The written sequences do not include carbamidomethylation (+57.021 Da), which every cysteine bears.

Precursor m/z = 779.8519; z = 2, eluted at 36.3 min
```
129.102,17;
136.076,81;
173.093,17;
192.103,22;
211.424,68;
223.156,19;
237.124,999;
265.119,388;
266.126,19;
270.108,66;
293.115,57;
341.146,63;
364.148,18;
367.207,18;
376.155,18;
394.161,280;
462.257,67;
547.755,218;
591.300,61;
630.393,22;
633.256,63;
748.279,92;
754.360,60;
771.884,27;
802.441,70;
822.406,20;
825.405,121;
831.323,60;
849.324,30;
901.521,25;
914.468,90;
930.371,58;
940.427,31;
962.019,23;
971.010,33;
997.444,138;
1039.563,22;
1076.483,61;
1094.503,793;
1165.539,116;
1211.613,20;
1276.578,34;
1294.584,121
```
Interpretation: TYEAPGDAYEDTVK, probability 99%
Modified residues: none
Chemical formula: C68H99N15O27
Precursor mass error: +3.7 ppm
Bonds covered: 9 of 13
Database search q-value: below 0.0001
Protein match: Copper-containing nitrite reductase (BruAb2_0919, Q576X9)
Organism: Brucella abortus
Neutral mass: 1557.689 Da
Peak labels: 237.124 = a2 | 1094.503 = y10 | 265.119 = b2 | 394.161 = b3 | 547.755 = y10++ | 997.444 = y9 | 1294.584 = y12 | 825.405 = y7 | 1165.539 = y11 | 136.076 = imm(Y) | 462.257 = y4 | 270.108 = int PGD | 341.146 = int APGD | 633.256 = int PGDAYE | 1076.483 = y10-H2O | 591.300 = y5 | 754.360 = y6 | 293.115 = int YE | 1276.578 = y12-H2O | 940.427 = y8 | 364.148 = int YEA | 376.155 = b3-H2O | 129.102 = y1-H2O

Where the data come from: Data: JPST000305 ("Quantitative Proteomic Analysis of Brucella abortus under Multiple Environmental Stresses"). The sample derives from Brucella abortus. Sample conditions: strain: 104-M; material: cells. Proteolysis: trypsin. The mass spectrometer used for acquisition was Q Exactive.